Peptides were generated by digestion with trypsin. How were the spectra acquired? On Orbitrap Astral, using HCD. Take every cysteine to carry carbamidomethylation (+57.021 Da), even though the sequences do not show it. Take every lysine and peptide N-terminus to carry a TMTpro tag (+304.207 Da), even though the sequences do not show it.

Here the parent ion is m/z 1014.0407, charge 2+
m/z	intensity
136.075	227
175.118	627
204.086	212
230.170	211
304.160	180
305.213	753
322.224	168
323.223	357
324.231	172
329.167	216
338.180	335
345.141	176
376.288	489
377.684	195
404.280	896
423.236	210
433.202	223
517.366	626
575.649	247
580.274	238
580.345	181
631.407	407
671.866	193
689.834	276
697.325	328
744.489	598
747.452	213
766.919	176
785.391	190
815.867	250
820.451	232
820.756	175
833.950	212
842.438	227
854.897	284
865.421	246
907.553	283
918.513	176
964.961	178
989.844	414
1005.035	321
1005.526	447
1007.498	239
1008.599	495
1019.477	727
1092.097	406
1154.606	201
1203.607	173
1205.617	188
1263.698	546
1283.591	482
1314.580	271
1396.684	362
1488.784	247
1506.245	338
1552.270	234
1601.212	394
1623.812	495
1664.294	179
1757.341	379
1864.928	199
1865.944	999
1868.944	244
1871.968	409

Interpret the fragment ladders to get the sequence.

The precursor ion (m/z 1014.0407, charge 2+) has a neutral mass of 2026.067 Da.

y ions, from the C-terminus, starting at water plus a proton (19.018):
y1 175.118: +156.100 = R
y2 304.160: +129.042 = E
y3 433.202: +129.042 = E
y4 580.274: +147.072 = F
y? 1019.477: +439.203 = an unresolved gap
y? 1283.591: +264.114 = a gap that could be T + Y
y? 1396.684: +113.093 = L/I
y? 1623.812: +227.128 = a gap that could be A + R, or L/I + N, or Q + V
Spacing between the final y ion and MH+: 403.26 = V with the terminal +304.21

b ions: N-terminus first, starting mass one proton (1.007):
b1 404.280: +403.273 = V with the terminal +304.21
b2 517.366: +113.086 = L/I
b3 631.407: +114.041 = N
b4 744.489: +113.082 = L/I
b5 907.553: +163.064 = Y
b6 1008.599: +101.046 = T

Sequence with mass gaps: VLNLYT{439.203}FEER. L is written for L/I.

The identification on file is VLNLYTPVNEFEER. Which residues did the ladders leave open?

The gap of 439.203 is PVNE, calculated 439.207.
Its calculated mass is 2026.070 Da, and the precursor gives 2026.067.

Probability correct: 0.99
Annotation: 136.075 is imm(Y) | 175.118 is y1+ | 304.160 is y2+ | 305.213 is intact tag | 376.288 is a1+ | 404.280 is b1+ | 433.202 is y3+ | 517.366 is b2+ | 580.274 is y4+ | 631.407 is b3+ | 689.834 is y11-H2O++ | 744.489 is b4+ | 907.553 is b5+ | 1005.035 is prec-H2O++ | 1005.526 is prec-NH3++ | 1008.599 is b6+ | 1019.477 is y8+ | 1283.591 is y10+ | 1396.684 is y11+ | 1623.812 is y13+